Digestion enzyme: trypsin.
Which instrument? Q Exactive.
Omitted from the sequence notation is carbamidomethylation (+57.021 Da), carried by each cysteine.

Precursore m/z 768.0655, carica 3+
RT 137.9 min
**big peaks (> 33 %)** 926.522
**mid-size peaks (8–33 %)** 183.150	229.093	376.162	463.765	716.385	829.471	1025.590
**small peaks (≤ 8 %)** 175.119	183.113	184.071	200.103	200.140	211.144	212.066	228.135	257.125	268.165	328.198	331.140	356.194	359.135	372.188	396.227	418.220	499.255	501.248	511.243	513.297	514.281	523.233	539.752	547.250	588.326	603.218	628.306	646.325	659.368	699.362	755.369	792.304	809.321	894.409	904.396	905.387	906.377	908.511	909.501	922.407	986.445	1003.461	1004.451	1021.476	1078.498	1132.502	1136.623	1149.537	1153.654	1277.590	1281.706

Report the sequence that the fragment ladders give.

From precursor m/z 768.0655 and charge 3+, the neutral mass comes to 2301.175 Da.

y series | from C-terminus | start H2O + H+ (19.018):
y1 175.119: +156.101 = R
y3 418.220: +243.101 = possibly D + Q, or E + N, or G + W
y5 588.326: +170.106 = possibly A + V, or G + L/I
y6 659.368: +71.042 = A
y7 716.385: +57.017 = G
y8 829.471: +113.086 = L/I
y9 926.522: +97.051 = P
y10 1025.590: +99.068 = V
y11 1153.654: +128.064 = Q
y? 1281.706: +128.052 = possibly Q, or A + G
Subtract the last y ion from the whole peptide (MH+): 1020.48 = a stretch that the mass alone does not identify

Take a proton (1.007) as the start and read the b series from the N-terminus:
b2 229.093: +228.086 = possibly M + P, or N + N
b3 376.162: +147.069 = F
b4 523.233: +147.071 = F
b? 809.321: +286.088 = a stretch that the mass alone does not identify
b? 922.407: +113.086 = L/I
b? 1021.476: +99.069 = V
b? 1078.498: +57.022 = G
b? 1149.537: +71.039 = A
b? 1277.590: +128.053 = Q

That gives [228.086 Da]FF[286.088 Da]LVGAQVPLGA[170.106 Da][243.101 Da]R; these steps do not settle the rest. L stands for leucine or isoleucine, which have the same mass.

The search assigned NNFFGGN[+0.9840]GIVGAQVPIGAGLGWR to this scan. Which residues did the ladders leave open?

228.086 = NN (calculated 228.086)
286.088 = GGN[+0.9840]G (calculated 286.091)
170.106 = GL (calculated 170.106)
243.101 = GW (calculated 243.101)
Its calculated mass is 2301.165 Da, and the precursor gives 2301.175.

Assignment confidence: fairly high
Labelled peaks: 175.119 (y1) | 418.220 (y3) | 588.326 (y5) | 659.368 (y6) | 716.385 (y7) | 829.471 (y8) | 926.522 (y9) | 463.765 (y9++) | 1025.590 (y10) | 513.297 (y10++) | 1153.654 (y11) | 1281.706 (y13) | 229.093 (b2) | 376.162 (b3) | 523.233 (b4) | 809.321 (b8) | 922.407 (b9) | 1021.476 (b10) | 1078.498 (b11) | 1149.537 (b12) | 1277.590 (b13) | 514.281 (y4-NH3) | 699.362 (y7-NH3) | 909.501 (y9-NH3) | 1136.623 (y11-NH3) | 212.066 (b2-NH3) | 359.135 (b3-NH3) | 904.396 (b9-H2O) | 905.387 (b9-NH3) | 1003.461 (b10-H2O) | 1004.451 (b10-NH3) | 1132.502 (b12-NH3) | 894.409 (a9) | 183.150 (PI-CO internal) | 200.103 (AQ internal) | 200.140 (QV-CO internal) | 211.144 (PI internal) | 228.135 (QV internal) | 257.125 (GAQ internal) | 268.165 (PIG internal) | 356.194 (VGAQ internal) | 396.227 (AQVP internal)